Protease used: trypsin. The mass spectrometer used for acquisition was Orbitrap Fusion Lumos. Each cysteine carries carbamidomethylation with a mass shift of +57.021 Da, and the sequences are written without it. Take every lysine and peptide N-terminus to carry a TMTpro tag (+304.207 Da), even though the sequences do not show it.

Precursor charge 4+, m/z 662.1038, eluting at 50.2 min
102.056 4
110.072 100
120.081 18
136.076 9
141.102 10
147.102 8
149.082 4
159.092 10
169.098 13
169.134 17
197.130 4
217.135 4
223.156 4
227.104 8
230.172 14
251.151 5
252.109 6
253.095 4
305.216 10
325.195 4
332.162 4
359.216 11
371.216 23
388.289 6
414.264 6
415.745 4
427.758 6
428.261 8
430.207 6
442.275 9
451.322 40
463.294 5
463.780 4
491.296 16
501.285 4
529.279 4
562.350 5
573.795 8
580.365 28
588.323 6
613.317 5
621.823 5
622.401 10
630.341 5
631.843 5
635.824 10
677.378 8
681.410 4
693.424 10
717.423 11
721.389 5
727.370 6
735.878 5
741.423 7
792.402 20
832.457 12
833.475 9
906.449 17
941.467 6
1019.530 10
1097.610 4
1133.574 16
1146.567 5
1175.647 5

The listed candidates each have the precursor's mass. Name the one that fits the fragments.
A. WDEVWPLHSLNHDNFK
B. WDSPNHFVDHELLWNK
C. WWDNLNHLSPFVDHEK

C, peptide WWDNLNHLSPFVDHEK.

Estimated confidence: secure, 99%
Marked peaks: y1 (451.322) | y2 (580.365) | y3 (717.423) | y3++ (359.216) | y4 (832.457) | y7 (1175.647) | y7++ (588.323) | y8++ (631.843) | b1 (491.296) | b2 (677.378) | b3 (792.402) | b4 (906.449) | b5 (1019.530) | b6 (1133.574) | b7++ (635.824) | b9++ (735.878) | y2-H2O (562.350) | b9-NH3++ (727.370) | a1 (463.294) | int(HL-CO) (223.156) | int(HL) (251.151) | int(NH) (252.109) | int(DH) (253.095) | int(SPF) (332.162) | E immonium (102.056) | H immonium (110.072) | F immonium (120.081) | W immonium (159.092) | whole tag (305.216)